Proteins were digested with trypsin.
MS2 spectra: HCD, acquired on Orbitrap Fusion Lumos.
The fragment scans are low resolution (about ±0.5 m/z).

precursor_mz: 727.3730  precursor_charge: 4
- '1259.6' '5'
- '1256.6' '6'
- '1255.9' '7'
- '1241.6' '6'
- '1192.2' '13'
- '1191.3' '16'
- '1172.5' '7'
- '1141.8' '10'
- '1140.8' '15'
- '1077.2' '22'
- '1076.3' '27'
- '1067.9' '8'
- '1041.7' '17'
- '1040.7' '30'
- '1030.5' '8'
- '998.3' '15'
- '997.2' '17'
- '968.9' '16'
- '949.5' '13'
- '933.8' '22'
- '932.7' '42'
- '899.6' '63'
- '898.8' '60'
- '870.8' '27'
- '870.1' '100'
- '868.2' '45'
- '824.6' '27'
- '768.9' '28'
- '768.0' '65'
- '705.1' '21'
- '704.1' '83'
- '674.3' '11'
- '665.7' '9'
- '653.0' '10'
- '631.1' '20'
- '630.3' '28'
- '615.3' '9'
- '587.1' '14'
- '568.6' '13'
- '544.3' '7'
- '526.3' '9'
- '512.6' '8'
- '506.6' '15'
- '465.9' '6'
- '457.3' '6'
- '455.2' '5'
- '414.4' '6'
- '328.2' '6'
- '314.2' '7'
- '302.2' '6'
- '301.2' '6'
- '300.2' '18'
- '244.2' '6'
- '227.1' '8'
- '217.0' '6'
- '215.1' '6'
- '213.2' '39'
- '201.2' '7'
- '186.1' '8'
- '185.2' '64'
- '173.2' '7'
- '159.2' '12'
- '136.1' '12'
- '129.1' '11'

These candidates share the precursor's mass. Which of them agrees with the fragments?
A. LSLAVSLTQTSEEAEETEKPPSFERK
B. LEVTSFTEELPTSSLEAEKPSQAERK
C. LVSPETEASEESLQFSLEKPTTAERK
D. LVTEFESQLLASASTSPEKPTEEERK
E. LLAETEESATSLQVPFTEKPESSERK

Answer: C (LVSPETEASEESLQFSLEKPTTAERK). The b and y ion matches total 6 for A, 3 for B, 24 for C, 7 for D and 3 for E.

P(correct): 99%
Peaks accounted for:
ion	m/z
y1-H2O+	129.1
a2+	185.2
b2+	213.2
b3+	300.2
b6++	314.2
y8++	465.9
y13+++	512.6
b5+	526.3
y10++ or b11++	587.1
y11++ or b12++	630.3
y12++	704.1
y13++	768.0
y14++ or b15++	824.6
y15++ or b16++	868.2
y23+++	870.1
y24+++	898.8
y16++	932.7
y17++	997.2
y18++	1040.7
y19++	1076.3
y20++	1140.8
b11+	1172.5
y21++	1191.3
y22++	1255.9